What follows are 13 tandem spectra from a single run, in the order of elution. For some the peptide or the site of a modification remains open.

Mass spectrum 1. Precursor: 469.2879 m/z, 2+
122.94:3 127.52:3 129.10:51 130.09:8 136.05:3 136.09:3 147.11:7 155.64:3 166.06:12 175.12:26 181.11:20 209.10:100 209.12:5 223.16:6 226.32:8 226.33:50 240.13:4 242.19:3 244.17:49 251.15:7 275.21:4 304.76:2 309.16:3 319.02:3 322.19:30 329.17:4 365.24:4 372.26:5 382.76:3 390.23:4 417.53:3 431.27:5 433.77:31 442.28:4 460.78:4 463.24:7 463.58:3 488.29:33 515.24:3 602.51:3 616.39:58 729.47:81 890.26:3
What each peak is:
| m/z | ion |
|---|---|
| 147.11 | y1 |
| 275.21 | y2 |
| 729.47 | y6 |
| 365.24 | y6(2+) |
| 433.77 | y7(2+) |
| 209.10 | b2 |
| 129.10 | y1-18 |
| 130.09 | y1-17 |
| 442.28 | y4-18 |
| 181.11 | a2 |
| 460.78 | precursor-17(2+) |
Matches:
#1 AHRIGQKK: 0.45
#2 AHIRGQKK: 0.05
These differ by one swap of neighbours.
Observed mass: 936.561 Da

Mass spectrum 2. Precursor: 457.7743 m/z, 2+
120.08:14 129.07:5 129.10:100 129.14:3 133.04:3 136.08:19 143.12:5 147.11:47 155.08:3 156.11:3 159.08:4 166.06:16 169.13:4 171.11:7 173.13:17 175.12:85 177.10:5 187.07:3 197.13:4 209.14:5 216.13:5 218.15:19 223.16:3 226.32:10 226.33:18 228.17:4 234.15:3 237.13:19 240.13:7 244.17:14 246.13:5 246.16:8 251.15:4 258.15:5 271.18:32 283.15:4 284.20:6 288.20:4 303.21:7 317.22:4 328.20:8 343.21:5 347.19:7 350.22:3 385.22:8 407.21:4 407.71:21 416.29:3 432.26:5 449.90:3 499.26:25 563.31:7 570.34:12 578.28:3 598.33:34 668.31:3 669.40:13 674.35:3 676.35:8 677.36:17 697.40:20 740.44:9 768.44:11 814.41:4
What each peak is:
| m/z | ion |
|---|---|
| 147.11 | y1 |
| 218.15 | y2 |
| 317.22 | y3 |
| 416.29 | y4 |
| 385.22 | b3 |
| 499.26 | b4 |
| 598.33 | b5 |
| 697.40 | b6 |
| 768.44 | b7 |
| 129.10 | y1-18 |
| 570.34 | a5 |
| 669.40 | a6 |
| 740.44 | a7 |
Matches:
#1 RLDNVVAK: 0.70
Observed mass: 913.534 Da

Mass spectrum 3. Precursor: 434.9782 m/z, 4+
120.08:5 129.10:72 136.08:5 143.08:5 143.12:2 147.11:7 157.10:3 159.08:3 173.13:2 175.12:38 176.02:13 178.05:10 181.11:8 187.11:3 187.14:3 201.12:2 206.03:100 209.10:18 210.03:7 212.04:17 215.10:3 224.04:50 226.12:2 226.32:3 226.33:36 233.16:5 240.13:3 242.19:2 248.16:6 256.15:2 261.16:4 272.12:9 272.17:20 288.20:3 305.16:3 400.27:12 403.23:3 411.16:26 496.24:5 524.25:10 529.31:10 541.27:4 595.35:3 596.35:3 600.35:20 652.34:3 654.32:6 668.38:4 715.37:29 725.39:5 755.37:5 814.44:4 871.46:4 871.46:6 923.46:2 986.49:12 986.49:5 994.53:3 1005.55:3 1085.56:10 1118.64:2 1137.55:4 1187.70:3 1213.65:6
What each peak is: no ion series assigned
Matches: not identified
Observed mass: 1735.884 Da

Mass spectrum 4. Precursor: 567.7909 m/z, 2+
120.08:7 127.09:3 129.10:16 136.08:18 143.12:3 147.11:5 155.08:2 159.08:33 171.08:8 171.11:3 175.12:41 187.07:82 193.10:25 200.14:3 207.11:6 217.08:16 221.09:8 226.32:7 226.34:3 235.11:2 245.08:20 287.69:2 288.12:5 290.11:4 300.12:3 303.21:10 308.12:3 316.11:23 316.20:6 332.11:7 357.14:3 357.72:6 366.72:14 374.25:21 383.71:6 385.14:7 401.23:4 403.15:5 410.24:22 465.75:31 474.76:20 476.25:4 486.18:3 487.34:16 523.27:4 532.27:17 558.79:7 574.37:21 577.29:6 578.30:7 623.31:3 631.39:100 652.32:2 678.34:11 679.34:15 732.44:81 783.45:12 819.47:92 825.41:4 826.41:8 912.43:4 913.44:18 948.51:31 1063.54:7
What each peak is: no ion series assigned
Matches: unidentified
Observed mass: 1133.567 Da
A peptide near this m/z would explain some peaks: GYSFTTTAER/2 at m/z 566.77, with y1 175.12, b2 221.09, b3 308.12, y4 476.25, y5 577.29, y6 678.34, y7 825.41

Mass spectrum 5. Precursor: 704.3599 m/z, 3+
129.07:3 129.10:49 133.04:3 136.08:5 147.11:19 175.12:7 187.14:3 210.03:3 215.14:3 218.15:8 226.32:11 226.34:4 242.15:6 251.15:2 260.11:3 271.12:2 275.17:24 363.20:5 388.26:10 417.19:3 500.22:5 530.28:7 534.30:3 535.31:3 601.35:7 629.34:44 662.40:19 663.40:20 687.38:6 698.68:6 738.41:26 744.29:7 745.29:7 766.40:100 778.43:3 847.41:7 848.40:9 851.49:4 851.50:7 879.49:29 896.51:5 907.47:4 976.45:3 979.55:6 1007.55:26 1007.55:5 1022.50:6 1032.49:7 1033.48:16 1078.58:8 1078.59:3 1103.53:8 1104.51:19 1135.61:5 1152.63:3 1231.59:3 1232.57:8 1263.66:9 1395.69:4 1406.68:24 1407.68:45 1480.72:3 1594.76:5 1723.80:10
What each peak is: no ion series assigned
Matches: none found
Observed mass: 2110.058 Da

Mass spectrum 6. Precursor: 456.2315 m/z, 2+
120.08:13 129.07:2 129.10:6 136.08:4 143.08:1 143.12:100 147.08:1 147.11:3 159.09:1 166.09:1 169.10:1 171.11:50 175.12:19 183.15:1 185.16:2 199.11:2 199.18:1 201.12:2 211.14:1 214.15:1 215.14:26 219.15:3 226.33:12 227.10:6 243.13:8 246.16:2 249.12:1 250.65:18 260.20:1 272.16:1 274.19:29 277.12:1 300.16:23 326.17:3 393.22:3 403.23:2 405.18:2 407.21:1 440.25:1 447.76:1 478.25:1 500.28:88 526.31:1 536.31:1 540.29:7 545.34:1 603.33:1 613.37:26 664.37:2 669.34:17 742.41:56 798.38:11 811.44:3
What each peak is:
| m/z | ion |
|---|---|
| 175.12 | y1 |
| 246.16 | y2 |
| 393.22 | y3 |
| 540.29 | y4 |
| 669.34 | y5 |
| 798.38 | y6 |
| 243.13 | b2 |
| 326.17 | y5-18(2+) |
| 215.14 | a2 |
| 120.08 | imm. F |
Matches:
#1 LEEFFAR: 0.90
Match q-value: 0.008
Protein: Glucose-6-phosphate 1-dehydrogenase (G6pdx, P05370)
Residues: 98-104
Observed mass: 910.448 Da

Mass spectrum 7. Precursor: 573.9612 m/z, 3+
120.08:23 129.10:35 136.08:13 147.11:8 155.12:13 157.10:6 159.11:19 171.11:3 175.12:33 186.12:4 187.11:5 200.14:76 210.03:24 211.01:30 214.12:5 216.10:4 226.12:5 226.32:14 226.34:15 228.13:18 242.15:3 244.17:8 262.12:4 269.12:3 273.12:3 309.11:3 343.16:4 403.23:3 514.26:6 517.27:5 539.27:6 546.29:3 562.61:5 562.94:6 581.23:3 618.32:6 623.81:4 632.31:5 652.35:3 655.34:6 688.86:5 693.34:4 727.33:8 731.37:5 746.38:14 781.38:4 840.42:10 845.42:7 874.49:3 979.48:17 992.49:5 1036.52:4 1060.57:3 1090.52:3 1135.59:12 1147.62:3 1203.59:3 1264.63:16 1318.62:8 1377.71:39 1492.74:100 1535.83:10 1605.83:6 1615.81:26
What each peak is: no ion series assigned
Matches: unidentified
Observed mass: 1718.862 Da

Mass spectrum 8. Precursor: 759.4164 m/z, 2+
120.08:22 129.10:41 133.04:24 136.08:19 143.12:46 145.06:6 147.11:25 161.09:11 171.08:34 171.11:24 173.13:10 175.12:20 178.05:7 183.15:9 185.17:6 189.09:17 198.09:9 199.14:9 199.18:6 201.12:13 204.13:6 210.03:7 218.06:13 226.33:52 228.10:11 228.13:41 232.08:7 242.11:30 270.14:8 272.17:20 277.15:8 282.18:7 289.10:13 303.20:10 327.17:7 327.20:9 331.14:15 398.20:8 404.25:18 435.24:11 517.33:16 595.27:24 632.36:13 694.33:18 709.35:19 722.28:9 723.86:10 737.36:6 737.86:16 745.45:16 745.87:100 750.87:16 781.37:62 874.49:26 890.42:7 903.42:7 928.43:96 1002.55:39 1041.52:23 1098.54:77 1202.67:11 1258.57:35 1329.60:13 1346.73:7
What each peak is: no ion series assigned
Matches: no reliable match
Observed mass: 1516.818 Da

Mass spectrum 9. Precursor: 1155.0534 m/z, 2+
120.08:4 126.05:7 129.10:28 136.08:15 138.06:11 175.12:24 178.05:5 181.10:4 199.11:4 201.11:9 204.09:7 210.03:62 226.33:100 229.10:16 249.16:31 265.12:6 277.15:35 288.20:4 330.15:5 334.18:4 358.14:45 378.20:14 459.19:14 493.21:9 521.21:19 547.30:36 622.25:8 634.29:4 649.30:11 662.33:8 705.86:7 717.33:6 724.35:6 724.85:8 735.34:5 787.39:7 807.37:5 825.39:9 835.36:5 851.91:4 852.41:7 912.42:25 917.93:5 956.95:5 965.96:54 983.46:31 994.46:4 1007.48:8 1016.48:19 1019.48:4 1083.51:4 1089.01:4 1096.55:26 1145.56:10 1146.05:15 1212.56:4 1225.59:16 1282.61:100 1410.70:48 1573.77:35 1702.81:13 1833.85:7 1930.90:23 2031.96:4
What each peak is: no ion series assigned
Matches: no confident match
Observed mass: 2308.092 Da

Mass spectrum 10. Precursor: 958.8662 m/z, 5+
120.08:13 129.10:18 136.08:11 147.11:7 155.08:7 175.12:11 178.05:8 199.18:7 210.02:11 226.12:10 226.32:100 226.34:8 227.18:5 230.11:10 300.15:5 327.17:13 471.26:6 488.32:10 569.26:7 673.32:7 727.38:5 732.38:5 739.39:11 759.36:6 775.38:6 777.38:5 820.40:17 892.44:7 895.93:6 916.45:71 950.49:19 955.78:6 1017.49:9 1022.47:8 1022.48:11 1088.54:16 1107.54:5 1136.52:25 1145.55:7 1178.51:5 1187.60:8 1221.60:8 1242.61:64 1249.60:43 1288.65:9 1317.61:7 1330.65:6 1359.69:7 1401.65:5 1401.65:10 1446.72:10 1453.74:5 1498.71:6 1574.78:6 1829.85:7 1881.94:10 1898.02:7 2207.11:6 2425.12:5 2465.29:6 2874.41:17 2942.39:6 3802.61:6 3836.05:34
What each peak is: no ion series assigned
Matches: no peptide assigned
Observed mass: 4789.295 Da

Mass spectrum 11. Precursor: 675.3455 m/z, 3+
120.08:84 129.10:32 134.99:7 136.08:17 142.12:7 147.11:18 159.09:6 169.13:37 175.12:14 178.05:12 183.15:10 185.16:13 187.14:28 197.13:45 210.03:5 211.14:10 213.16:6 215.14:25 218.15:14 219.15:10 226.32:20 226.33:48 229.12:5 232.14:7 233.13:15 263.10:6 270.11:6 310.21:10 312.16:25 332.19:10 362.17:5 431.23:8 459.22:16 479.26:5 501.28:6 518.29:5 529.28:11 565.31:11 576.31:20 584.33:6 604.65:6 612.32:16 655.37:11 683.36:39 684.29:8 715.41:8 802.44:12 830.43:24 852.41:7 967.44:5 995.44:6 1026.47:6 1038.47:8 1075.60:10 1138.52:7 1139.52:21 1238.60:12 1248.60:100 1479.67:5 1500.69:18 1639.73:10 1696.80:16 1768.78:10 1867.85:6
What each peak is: no ion series assigned
Matches: no peptide assigned
Observed mass: 2023.015 Da

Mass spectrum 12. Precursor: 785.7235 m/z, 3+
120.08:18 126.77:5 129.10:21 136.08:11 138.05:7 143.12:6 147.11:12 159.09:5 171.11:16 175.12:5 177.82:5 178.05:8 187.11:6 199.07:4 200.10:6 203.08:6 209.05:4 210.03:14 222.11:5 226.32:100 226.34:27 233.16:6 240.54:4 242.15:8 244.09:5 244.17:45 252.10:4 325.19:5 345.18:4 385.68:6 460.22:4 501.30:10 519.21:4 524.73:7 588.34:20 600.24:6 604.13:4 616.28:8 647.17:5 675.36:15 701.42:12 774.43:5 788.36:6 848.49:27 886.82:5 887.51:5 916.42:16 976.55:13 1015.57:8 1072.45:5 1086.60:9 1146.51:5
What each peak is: no ion series assigned
Matches: none found
Observed mass: 2354.149 Da
A peptide near this m/z would explain some peaks: VAMQDATAQMAM[Oxidation]LQFISSGLPK/3 at m/z 785.39, with y1 147.11, b2 171.11, y2 244.17, y5 501.30, y6 588.34, b6 616.28, y7 701.42, b8 788.36, y8 848.49, b9 916.42, y9 976.55

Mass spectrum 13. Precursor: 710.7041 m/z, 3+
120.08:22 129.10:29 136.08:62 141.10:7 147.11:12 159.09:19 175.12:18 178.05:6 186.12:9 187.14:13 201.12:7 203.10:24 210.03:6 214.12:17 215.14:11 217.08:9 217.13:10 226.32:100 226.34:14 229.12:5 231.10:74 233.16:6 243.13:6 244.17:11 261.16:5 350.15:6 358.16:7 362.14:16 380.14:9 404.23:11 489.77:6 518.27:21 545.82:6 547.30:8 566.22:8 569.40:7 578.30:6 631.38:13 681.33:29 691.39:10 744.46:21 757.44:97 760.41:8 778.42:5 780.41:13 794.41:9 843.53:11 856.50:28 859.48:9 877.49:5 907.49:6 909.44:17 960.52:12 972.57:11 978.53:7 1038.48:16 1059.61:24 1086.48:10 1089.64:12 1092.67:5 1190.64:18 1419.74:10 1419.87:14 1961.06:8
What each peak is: no ion series assigned
Matches: not identified
Observed mass: 2129.090 Da

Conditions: The sample originates from Rattus norvegicus. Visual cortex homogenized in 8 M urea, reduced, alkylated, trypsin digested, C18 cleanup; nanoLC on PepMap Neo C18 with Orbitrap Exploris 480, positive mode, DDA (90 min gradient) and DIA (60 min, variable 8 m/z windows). Experimental condition: strain: Brown Norway; material: visual cortex. The proteins had been digested by trypsin. The data come from Orbitrap Exploris 480.